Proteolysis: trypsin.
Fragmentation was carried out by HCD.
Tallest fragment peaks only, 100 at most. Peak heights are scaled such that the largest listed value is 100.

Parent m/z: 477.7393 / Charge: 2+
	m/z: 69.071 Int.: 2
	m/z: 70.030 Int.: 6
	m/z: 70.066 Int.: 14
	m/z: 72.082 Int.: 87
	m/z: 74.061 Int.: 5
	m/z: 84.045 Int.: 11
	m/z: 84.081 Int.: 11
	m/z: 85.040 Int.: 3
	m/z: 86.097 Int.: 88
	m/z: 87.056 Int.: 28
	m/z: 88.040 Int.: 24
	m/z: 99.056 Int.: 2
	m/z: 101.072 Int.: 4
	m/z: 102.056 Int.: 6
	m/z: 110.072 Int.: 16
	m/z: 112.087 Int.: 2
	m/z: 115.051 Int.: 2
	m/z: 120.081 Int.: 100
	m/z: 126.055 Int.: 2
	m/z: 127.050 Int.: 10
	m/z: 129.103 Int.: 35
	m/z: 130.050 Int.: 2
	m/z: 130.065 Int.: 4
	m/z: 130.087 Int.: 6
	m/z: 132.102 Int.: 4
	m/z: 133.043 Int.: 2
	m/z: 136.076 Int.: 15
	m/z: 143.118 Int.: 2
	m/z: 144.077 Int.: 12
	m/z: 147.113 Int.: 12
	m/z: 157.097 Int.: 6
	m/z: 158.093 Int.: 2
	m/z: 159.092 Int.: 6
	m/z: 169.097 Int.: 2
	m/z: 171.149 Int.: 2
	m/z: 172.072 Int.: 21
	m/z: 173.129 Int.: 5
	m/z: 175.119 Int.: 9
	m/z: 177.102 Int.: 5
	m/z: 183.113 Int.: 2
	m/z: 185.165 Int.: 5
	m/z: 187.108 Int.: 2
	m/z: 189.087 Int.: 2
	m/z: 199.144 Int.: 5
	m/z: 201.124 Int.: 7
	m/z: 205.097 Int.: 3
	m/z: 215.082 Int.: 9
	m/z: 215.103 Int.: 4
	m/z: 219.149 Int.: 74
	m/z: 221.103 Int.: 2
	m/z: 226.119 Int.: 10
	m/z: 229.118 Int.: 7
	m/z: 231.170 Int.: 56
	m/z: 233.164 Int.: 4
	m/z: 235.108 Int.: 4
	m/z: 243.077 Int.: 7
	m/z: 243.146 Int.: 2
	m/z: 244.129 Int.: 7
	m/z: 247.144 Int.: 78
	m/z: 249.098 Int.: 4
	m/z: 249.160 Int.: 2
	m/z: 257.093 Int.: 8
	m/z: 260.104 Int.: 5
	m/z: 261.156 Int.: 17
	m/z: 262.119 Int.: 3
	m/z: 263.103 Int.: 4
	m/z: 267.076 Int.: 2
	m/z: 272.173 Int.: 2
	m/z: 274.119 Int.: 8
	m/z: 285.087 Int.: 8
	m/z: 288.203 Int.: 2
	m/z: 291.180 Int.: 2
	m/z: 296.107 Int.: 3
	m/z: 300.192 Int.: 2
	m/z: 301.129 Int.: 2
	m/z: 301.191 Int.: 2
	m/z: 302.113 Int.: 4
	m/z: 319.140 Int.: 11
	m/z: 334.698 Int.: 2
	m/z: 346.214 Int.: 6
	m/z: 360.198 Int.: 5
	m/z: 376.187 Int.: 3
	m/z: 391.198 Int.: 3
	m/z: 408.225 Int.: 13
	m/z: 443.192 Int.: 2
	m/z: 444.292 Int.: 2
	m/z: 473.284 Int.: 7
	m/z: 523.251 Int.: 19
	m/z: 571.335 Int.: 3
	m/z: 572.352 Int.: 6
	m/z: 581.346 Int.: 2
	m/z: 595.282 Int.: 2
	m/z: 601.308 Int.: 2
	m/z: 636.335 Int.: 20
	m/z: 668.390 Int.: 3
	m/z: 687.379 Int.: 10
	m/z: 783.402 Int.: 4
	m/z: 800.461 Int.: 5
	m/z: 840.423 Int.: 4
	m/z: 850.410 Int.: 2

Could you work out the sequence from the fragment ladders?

The neutral mass calculated from the precursor m/z 477.7393 and charge 2+ is 953.464 Da.

y series, C-terminal end first, starting from the mass of water plus a proton (19.018):
y1 147.113: +128.095 = K
y2 261.156: +114.043 = N
y3 408.225: +147.069 = F
y4 523.251: +115.026 = D
y5 636.335: +113.084 = L/I
y6 783.402: +147.067 = F
y7 840.423: +57.021 = G
From the last y ion up to MH+: 114.05 = N

b series read N-terminus first; origin at a proton (1.007):
b2 172.072: +171.065 = possibly G + N (order not shown)
b3 319.140: +147.068 = F

Peptide match NGFLDFNK; calc. mass 953.461 Da. The steps do not tell L from I, so the letters chosen there are not shown by the ladders.

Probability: 99%
Peaks accounted for: [(84.081, "Imm-K-NH3"), (86.097, "Imm-L/I"), (87.056, "a1"), (88.040, "Imm-D"), (120.081, "Imm-F"), (129.103, "y1-H2O"), (130.087, "y1-NH3"), (144.077, "a2"), (147.113, "y1"), (172.072, "b2"), (243.146, "y2-H2O"), (244.129, "y2-NH3"), (261.156, "y2"), (301.129, "b3-H2O"), (302.113, "b3-NH3"), (319.140, "b3"), (376.187, "int(FLD)"), (391.198, "y3-NH3"), (408.225, "y3"), (523.251, "y4"), (636.335, "y5"), (783.402, "y6"), (840.423, "y7")]